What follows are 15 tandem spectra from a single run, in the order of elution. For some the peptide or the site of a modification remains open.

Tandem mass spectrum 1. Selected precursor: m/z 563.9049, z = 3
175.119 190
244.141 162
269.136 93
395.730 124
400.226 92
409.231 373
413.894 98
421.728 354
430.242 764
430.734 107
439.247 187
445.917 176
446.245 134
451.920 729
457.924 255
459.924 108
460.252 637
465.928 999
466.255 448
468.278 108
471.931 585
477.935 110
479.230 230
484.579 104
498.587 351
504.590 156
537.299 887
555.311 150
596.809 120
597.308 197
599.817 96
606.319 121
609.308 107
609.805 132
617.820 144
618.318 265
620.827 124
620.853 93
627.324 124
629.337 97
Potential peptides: unidentified

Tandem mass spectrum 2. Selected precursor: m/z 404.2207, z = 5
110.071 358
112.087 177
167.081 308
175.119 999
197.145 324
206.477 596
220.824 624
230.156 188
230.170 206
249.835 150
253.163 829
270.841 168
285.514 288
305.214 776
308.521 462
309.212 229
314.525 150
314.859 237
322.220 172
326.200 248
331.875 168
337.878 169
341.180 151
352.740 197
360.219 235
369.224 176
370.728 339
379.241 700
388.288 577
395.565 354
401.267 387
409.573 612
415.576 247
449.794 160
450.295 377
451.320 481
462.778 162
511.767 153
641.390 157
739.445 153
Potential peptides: unknown

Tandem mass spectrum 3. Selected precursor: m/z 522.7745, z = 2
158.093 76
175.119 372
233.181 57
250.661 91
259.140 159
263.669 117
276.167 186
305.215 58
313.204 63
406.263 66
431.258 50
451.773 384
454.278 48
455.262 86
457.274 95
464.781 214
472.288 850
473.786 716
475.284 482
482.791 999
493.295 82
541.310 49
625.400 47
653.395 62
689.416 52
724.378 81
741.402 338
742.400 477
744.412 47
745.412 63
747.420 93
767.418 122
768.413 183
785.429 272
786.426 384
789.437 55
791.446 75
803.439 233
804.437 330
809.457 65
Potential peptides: no reliable match

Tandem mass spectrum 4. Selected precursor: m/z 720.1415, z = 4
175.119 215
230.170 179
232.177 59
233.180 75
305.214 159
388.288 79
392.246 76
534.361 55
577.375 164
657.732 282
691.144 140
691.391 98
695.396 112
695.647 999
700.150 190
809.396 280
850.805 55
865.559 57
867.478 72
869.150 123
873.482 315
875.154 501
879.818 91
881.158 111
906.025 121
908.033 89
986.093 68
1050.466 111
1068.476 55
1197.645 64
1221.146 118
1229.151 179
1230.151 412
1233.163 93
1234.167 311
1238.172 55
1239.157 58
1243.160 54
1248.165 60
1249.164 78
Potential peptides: not identified

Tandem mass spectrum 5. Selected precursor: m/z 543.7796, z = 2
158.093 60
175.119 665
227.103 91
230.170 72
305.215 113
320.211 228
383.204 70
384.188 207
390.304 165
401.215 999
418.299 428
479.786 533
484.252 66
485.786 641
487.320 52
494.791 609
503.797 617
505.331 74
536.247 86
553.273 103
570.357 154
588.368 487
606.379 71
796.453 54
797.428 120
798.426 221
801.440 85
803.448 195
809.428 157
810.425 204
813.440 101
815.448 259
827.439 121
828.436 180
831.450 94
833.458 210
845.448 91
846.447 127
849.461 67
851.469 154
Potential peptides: unknown

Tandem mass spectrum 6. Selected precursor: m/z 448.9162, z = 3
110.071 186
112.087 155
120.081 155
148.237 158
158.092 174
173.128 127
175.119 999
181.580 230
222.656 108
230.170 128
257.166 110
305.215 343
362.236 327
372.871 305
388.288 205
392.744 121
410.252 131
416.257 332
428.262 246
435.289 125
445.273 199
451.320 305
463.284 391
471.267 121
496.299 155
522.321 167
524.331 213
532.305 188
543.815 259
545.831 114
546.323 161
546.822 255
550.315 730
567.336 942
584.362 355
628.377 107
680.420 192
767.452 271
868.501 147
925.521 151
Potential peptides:
1) [TMTpro]-GTSIAS[Phospho]LRR	probable
Calculated mass: 1343.7247 Da
Precursor mass error: +1.5 ppm
Assignments: 112.087 [immonium R-17]; 158.092 [y1-17]; 175.119 [y1]; 222.656 [y3^2]; 257.166 [y4-98^2]; 305.215 [cleaved tag]; 362.236 [b1]; 392.744 [y7-98^2]; 416.257 [precursor-98^3]; 435.289 [a2]; 445.273 [b2-18]; 463.284 [b2]; 522.321 [a3]; 532.305 [b3-18]; 550.315 [b3]; 584.362 [y5-98]

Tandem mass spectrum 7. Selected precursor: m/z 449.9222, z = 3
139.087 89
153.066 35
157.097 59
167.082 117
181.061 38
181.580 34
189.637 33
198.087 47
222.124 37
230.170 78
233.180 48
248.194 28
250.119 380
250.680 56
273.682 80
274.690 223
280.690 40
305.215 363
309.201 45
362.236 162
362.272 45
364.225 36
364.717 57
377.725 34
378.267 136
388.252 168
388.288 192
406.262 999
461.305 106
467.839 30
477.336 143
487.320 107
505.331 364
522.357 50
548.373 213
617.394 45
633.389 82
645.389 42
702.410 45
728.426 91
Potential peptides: unassigned

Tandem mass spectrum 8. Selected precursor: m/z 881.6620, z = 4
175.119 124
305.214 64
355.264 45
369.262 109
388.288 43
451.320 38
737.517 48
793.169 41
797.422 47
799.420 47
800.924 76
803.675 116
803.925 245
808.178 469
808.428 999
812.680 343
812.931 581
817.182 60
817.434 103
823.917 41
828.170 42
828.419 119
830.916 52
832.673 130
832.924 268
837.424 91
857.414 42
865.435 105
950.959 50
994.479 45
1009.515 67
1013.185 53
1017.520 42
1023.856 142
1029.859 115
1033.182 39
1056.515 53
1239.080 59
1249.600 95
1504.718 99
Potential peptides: not identified

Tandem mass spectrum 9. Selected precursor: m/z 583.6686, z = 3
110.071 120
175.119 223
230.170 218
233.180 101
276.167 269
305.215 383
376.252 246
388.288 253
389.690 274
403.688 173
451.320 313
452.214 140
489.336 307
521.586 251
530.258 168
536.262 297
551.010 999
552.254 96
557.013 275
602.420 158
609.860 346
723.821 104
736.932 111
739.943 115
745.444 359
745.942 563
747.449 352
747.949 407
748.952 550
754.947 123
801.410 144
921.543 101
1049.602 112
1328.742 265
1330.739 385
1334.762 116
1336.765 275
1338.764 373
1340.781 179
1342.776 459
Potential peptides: unidentified

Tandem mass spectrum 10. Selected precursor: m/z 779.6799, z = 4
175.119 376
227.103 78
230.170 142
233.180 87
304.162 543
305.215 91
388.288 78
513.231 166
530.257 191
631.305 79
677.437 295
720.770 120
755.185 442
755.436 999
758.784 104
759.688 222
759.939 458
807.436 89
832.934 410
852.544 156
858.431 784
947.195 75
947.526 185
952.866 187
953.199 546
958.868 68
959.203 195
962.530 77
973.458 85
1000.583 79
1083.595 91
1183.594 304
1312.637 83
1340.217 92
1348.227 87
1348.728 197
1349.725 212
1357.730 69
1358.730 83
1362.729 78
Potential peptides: unidentified

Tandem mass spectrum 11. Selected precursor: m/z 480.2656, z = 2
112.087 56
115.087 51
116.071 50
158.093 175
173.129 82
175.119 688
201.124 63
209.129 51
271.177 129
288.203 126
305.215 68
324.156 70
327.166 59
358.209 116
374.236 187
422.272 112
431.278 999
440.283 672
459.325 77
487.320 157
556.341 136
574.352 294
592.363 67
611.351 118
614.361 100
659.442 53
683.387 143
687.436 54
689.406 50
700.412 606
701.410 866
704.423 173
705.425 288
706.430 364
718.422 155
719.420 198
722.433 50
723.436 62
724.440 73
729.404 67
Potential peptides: no confident match

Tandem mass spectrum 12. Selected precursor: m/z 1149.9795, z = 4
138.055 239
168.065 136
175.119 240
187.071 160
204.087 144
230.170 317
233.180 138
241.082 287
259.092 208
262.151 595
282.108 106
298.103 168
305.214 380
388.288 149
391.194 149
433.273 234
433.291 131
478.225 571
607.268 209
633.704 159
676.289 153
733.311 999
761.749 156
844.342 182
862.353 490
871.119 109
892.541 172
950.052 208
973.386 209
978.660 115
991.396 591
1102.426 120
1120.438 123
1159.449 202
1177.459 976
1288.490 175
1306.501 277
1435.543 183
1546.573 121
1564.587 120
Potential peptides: unassigned

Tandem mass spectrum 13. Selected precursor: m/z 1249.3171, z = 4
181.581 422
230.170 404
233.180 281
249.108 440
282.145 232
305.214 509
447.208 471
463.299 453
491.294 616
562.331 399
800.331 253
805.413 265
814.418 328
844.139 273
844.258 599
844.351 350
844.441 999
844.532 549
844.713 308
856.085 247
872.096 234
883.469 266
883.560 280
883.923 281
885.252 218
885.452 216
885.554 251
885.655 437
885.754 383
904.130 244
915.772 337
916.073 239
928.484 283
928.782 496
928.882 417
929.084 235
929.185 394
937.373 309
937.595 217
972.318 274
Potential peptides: none found

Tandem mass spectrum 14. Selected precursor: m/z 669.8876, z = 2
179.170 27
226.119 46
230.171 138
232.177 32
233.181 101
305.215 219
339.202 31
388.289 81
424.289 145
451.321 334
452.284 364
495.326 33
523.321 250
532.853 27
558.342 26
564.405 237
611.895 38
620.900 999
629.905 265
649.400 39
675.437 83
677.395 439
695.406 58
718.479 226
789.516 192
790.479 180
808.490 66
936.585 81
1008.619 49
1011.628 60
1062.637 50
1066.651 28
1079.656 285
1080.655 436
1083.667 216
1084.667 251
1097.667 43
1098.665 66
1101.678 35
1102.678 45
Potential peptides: unidentified

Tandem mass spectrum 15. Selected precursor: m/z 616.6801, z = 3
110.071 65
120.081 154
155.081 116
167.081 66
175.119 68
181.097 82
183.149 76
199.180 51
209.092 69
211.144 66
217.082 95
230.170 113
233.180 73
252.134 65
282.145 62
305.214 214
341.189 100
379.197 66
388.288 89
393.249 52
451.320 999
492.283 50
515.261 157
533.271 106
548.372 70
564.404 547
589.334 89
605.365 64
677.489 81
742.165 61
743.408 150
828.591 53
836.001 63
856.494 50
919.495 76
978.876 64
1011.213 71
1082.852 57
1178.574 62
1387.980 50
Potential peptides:
1) [TMTpro]-VGGRS[Phospho]NSEILK[TMTpro]	outside chance
2) [TMTpro]-VGGRSNS[Phospho]EILK[TMTpro]	outside chance
The site of the modification is ambiguous.
Assignments (best match): 305.214 [cleaved tag]; 451.320 [y1]; 564.404 [y2]; 677.489 [y3]

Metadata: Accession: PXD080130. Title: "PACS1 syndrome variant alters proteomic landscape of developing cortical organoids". Sampled organism(s): Homo sapiens. Organoids were sonicated and digested with trypsin on S-Traps, then labelled in five TMTpro 16-plexes with a pooled reference channel. Peptides were split for high-pH reverse-phase fractionation (8 fractions) and Fe-NTA phosphopeptide enrichment (5 fractions), then analysed on an Orbitrap Fusion Lumos. Recorded for this sample: material: cortical organoids. Digested with trypsin. Spectra were recorded on Orbitrap Fusion Lumos using HCD fragmentation.